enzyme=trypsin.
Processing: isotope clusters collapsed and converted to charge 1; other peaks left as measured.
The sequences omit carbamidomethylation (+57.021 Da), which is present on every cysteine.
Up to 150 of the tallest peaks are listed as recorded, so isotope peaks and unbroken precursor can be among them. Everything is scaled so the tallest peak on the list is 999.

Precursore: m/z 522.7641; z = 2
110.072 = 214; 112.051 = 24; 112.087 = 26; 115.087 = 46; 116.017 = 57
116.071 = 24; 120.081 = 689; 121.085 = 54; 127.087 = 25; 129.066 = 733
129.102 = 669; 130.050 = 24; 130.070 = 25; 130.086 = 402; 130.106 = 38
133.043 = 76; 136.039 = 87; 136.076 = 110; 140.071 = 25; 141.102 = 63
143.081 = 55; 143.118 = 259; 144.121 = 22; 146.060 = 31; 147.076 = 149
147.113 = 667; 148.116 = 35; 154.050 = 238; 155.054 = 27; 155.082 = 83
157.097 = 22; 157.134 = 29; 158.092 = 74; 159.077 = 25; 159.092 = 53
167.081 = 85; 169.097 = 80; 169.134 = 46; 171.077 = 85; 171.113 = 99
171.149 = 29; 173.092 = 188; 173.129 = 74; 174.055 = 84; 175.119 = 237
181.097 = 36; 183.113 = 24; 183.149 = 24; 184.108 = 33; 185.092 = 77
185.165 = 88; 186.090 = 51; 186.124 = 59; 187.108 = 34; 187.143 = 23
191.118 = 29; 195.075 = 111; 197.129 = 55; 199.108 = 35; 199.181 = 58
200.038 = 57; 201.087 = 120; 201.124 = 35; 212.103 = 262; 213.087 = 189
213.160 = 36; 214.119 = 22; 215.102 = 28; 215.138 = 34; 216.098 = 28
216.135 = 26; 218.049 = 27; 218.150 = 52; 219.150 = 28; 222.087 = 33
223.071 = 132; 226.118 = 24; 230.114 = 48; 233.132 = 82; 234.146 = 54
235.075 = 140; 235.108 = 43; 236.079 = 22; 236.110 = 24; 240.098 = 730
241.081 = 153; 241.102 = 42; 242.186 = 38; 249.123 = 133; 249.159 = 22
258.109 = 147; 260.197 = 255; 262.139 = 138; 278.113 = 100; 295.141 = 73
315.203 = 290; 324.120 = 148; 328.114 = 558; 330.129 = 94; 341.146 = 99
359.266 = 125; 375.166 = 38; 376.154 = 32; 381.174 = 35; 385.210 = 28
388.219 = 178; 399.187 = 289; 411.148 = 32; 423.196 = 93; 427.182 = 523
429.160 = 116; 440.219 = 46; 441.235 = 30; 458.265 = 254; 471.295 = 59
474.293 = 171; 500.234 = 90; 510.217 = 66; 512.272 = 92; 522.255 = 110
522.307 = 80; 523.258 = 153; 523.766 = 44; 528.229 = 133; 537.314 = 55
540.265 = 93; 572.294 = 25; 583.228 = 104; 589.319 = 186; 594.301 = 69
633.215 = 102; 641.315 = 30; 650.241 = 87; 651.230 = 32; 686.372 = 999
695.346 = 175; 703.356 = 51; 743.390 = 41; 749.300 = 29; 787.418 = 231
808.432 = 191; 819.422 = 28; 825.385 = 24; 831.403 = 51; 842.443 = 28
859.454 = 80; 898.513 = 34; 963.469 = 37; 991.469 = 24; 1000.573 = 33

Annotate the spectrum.
- y1 +K, 147.113
- y2 +I, 260.197
- y3 +V, 359.266
- y4 +D, 474.293
- y5 +D, 589.319
- y6 +P, 686.372
- y7 +T, 787.418
- b2 +EQ, 258.109
- y1-H2O, 129.102
- y1-NH3, 130.086
- y2-H2O, 242.186
- y5-NH3, 572.294
- y7-H2O 2+, 385.210
- b2-H2O, 240.098
- b2-NH3, 241.081
- b3-H2O, 341.146
- a2, 230.114
- internal-PDD, 328.114
- internal-DDV, 330.129
- internal-PDDV, 427.182
- internal-TPDD, 429.160
- internal-PDDVI, 540.265
- y1 13C, 148.116
- b2-H2O 13C, 241.102

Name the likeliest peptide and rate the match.
1. EQTPDDVIK (0.99)